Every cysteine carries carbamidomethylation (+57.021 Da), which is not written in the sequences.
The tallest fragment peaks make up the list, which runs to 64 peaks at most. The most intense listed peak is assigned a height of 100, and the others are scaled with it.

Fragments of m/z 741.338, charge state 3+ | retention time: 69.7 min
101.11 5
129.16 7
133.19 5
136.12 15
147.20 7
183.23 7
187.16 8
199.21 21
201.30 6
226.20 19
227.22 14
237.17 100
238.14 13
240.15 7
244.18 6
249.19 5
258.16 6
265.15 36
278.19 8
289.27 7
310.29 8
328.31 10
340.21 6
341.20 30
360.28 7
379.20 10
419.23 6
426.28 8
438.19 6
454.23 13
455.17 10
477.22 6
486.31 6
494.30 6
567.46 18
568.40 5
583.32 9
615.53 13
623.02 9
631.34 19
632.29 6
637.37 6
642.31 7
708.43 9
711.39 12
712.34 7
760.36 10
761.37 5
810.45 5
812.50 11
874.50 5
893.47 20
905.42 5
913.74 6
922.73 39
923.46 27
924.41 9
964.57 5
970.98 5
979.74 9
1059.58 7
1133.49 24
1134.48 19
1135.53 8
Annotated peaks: 129.16 y1-H2O, 136.12 Y immonium, 147.20 y1, 237.17 a2, 258.16 y2-H2O, 265.15 b2, 379.20 b3, 477.22 y3-NH3, 494.30 y3, 567.46 y8^2, 583.32 y13^3, 615.53 y14^3, 631.34 y4, 632.29 y4 13C, 760.36 y5, 761.37 y5 13C, 905.42 y6-H2O, 922.73 y14^2, 923.46 y6, 924.41 y6 13C, 979.74 y15^2, 1133.49 y8, 1134.48 y8 13C
Proposed peptides:
- TYNPQDIEQPLYEHW[Dioxidation]EK (very likely)
Formula: C100H140N24O34; Calculated mass: 2220.9964 Da; Share of listed intensity explained: 52%; Bonds covered: 9 of 16; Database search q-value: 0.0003; Order not shown by the fragments: T1-Y2, Q5-Q9, P10-L11, W15-E16

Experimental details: The sample: organism: Salmonella enterica serovar Typhimurium; material: cells; medium: M9CA medium with glucose. Digestion of the proteins employed trypsin. Instrument for these spectra: Orbitrap Fusion Lumos. The fragment scans are low resolution (about ±0.5 m/z).